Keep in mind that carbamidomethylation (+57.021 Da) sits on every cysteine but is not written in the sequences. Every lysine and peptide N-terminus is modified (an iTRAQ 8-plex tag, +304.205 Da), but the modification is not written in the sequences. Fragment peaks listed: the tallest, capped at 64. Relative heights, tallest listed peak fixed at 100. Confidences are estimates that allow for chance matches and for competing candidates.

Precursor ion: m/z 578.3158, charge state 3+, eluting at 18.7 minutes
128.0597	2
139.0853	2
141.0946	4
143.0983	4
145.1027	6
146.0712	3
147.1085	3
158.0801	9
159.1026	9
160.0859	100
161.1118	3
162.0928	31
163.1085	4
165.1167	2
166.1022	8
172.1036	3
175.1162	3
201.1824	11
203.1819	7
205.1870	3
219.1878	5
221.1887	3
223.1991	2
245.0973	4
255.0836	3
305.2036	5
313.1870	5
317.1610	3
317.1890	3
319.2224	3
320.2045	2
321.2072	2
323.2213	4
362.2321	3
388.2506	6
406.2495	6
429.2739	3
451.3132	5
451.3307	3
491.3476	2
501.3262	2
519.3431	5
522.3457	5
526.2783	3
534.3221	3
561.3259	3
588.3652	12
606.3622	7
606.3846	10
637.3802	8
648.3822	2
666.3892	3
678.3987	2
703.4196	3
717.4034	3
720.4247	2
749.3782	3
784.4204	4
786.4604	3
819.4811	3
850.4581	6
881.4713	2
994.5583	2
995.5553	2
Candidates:
* TISPM(ox)VM(ox)DAK 0.99
Chemical formula: C60[13C]14H129N17[15N]2O23S2 | Intensity explained: 17% | Cleavages seen: 8 of 9 | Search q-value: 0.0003 | Protein match: Vinculin (Vcl, Q64727) | Residues: 793-802 | Neutral mass: 1731.926 Da | Stretches of unproven order: T1-I2
Peak labels:
451.3132 y1
522.3457 y2
637.3802 y3
784.4204 y4
519.3431 b2
606.3846 b3
703.4196 b4
850.4581 b5
819.4811 y5-CH4SO
501.3262 b2-H2O
588.3652 b3-H2O
786.4604 b5-CH4SO
491.3476 a2

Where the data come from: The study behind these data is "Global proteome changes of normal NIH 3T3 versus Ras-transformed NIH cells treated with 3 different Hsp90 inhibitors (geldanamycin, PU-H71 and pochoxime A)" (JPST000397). Taxonomy: Mus musculus. Sample details: material: cultured fibroblast cells; time: 24 h treatment; medium: DMEM with 10% fetal bovine serum; mixed in run: normal NIH-3T3 and Ras-transformed NIH-3T3 cells treated with vehicle (DMSO), geldanamycin, PU-H71 or pochoxime A. Proteolytic enzyme: trypsin. Instrument of acquisition: TripleTOF 5600.